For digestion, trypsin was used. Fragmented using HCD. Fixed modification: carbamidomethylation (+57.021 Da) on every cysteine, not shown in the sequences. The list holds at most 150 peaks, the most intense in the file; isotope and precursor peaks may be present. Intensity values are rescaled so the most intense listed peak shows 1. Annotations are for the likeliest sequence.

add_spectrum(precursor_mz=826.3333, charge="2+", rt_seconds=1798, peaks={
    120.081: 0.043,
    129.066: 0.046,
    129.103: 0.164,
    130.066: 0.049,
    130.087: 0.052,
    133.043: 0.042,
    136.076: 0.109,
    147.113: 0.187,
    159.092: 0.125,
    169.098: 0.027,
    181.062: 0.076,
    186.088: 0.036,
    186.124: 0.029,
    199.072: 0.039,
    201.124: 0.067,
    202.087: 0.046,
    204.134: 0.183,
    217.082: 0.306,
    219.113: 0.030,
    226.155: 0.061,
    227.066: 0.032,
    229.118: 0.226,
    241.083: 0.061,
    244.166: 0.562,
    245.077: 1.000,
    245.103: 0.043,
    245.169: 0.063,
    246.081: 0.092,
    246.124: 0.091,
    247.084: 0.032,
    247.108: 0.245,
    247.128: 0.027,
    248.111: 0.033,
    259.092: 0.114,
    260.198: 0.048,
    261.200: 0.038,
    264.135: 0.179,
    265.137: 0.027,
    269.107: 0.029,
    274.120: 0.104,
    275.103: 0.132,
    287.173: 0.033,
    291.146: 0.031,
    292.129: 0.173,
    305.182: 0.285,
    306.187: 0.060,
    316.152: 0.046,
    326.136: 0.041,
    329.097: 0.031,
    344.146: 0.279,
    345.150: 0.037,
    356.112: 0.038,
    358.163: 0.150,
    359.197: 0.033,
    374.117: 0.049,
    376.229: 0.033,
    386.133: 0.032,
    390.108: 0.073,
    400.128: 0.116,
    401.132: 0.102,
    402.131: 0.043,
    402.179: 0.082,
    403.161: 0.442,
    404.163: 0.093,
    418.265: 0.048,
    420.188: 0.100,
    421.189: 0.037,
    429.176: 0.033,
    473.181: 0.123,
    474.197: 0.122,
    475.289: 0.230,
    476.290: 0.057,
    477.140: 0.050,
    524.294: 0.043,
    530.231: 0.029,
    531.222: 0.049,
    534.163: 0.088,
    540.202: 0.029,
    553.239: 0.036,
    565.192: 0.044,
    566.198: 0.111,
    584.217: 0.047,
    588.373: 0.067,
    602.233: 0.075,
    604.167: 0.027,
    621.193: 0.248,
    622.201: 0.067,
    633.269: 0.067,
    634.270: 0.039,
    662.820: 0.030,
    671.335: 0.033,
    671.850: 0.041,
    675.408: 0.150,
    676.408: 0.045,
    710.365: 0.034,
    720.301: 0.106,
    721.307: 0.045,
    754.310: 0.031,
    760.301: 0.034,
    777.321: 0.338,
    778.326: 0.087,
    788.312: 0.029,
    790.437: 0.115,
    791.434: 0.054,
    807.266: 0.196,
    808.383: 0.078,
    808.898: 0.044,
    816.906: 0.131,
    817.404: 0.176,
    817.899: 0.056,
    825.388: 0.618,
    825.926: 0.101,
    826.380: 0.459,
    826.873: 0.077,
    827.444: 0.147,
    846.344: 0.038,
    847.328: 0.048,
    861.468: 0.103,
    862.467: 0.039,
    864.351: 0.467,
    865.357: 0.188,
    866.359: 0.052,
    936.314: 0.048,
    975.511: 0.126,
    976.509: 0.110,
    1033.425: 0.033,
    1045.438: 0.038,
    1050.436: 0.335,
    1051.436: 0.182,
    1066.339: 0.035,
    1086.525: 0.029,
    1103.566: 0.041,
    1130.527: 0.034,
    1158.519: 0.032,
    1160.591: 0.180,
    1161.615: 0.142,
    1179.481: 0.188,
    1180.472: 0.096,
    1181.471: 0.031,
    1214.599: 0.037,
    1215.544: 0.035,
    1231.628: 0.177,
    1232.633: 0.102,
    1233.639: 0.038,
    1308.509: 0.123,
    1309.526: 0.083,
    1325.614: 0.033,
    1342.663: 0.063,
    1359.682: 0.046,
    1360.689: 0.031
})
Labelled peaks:
- y1-H2O, 129.103
- y1-NH3, 130.087
- Imm-C(cam), 133.043
- y1, 147.113
- Imm-W, 159.092
- a2, 217.082
- y2-H2O, 226.155
- b2-H2O, 227.066
- y2, 244.166
- b2, 245.077
- y2 iso1, 245.169
- b2 iso1, 246.081
- b2 iso2, 247.084
- a3, 316.152
- b3-H2O, 326.136
- b3, 344.146
- b3 iso1, 345.150
- int EVE, 358.163
- y3, 359.197
- int CND, 390.108
- int EWS, 403.161
- int EWS iso1, 404.163
- int SCND, 477.140
- b5-H2O, 584.217
- b5, 602.233
- y5, 633.269
- y5 iso1, 634.270
- y6, 720.301
- y6 iso1, 721.307
- y7-NH3, 760.301
- y7, 777.321
- y7 iso1, 778.326
- b6, 788.312
- y8-H2O, 846.344
- y8-NH3, 847.328
- y8, 864.351
- y8 iso1, 865.357
- y8 iso2, 866.359
- y9, 1050.436
- y9 iso1, 1051.436
- y10, 1179.481
- y11, 1308.509
Best hit: DEVEEWSGSCNDPK
P(correct): 99%
Theoretical neutral mass: 1650.6468 Da; Share of listed intensity explained: 41%; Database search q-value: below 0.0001; Observed mass: 1650.652 Da; Stretches of unproven order: D1-E2, C10-N11